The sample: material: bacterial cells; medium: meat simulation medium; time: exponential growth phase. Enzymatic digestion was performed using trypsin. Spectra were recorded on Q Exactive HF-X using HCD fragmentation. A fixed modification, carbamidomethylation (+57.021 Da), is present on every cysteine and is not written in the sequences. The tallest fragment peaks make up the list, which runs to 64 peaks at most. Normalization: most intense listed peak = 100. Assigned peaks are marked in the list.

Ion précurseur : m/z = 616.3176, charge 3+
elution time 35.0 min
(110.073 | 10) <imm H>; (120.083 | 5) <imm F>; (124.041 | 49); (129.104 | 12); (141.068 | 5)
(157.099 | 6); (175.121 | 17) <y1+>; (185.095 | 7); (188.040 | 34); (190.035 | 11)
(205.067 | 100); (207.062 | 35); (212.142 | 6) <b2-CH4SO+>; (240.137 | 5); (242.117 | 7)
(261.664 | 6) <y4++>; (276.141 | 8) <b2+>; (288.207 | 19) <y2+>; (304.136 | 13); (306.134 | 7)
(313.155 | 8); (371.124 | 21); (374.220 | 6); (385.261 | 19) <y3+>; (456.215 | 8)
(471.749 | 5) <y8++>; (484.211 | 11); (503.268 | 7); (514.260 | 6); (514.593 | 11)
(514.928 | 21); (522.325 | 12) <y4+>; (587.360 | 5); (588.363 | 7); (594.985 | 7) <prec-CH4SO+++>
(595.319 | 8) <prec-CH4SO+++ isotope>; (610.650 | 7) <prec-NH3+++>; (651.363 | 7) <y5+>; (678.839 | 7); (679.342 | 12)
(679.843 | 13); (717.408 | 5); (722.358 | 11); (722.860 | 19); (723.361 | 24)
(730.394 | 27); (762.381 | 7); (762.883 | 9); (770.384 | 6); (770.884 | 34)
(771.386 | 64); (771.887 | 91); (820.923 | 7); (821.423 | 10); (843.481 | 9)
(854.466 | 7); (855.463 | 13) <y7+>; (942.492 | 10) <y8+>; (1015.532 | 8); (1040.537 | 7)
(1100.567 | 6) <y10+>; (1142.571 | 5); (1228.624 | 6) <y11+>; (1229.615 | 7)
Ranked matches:
1. KM(+15.99)TELQGTSGFEHPIR	90%
Modifications: oxidation on M2 | Elemental formula: C79H127N23O26S | Monoisotopic mass: 1845.9043 Da | Error: +14.4 ppm | Matched intensity: 18% | Bonds covered: 10 of 15 | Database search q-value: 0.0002 | Observed mass: 1845.931 Da | Stretches of unproven order: K1-M2, T3-L5, G7-T8, G10-F11
Likely co-fragmented peptide: ESGDLINEAQR/2 at m/z 616.31, with y3+ 374.22, y6+ 730.39, y7+ 843.48, y9+ 1015.53